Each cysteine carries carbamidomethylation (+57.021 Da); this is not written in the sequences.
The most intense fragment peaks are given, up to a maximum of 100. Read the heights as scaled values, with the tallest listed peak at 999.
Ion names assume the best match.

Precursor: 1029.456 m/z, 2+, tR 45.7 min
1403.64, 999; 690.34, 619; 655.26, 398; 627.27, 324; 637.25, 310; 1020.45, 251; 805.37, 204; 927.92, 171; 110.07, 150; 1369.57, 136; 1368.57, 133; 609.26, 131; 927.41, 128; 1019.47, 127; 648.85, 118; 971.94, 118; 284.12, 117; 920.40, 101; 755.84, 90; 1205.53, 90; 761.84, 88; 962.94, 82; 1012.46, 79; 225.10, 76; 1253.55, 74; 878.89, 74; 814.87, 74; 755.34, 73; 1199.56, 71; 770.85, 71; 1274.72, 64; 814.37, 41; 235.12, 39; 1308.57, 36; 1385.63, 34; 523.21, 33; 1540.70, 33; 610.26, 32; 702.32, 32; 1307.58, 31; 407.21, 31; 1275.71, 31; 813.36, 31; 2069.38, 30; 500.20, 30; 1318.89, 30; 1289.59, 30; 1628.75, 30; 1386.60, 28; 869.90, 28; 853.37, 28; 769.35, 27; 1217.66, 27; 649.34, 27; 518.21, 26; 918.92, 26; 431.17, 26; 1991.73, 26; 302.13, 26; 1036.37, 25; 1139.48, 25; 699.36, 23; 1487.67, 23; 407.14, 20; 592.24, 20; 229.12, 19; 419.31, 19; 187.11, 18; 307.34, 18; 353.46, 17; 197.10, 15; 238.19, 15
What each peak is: 690.34 y6, 805.37 y7, 920.40 y8, 1019.47 y9, 1205.53 y10, 1403.64 y12, 702.32 y12^2, 1540.70 y13, 770.85 y13^2, 814.37 y14^2, 878.89 y15^2, 971.94 y17^2, 302.13 b3, 431.17 b4, 518.21 b5, 655.26 b6, 853.37 b8, 1253.55 b11, 627.27 b11^2, 1368.57 b12, 813.36 b14^2, 869.90 b15^2, 927.41 b16^2, 962.94 b17^2, 1385.63 y12-H2O, 1386.60 y12-NH3, 761.84 y13-H2O^2, 284.12 b3-H2O, 500.20 b5-H2O, 637.25 b6-H2O, 918.92 b16-NH3^2, 1020.45 precursor-H2O^2, 187.11 internal SV, 197.10 internal SH-CO, 225.10 internal SH, 229.12 internal VE, 235.12 internal HP, 110.07 Imm-H, 814.87 y14^2+i, 927.92 b16^2+i, 1369.57 b12+i
Best candidate: DSVESHPTWVDDTRIDAD, near certain
Modified residues: none
Measured neutral mass: 2056.897 Da

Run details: Origin (species): Homo sapiens. Peptides were fragmented with HCD.